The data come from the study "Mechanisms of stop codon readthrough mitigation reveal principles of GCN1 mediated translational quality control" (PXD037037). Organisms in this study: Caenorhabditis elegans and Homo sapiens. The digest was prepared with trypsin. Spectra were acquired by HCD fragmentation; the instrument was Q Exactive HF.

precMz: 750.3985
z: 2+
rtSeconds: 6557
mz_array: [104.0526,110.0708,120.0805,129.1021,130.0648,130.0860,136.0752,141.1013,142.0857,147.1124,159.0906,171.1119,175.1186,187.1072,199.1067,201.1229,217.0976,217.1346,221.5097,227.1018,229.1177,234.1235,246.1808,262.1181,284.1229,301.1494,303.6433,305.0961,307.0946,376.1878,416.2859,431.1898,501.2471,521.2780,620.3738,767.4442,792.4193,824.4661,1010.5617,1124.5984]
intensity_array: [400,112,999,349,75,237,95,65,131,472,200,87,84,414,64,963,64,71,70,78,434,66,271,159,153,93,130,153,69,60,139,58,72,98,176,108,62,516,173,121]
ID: DIFNK[+58.0055]GFGFGLVK, probability 75% or none of these, probability 25%
Fragment annotation:
120.08	Imm-F
129.10	y1-H2O
130.09	y1-NH3
147.11	y1
171.11	int(GL)
201.12	a2
229.12	b2
234.12	int(FN-CO)
246.18	y2
262.12	int(FN)
301.15	int(NK[+58.0055])
376.19	b3
416.29	y4
620.37	y6
767.44	y7
824.47	y8
1010.56	y9
1124.60	y10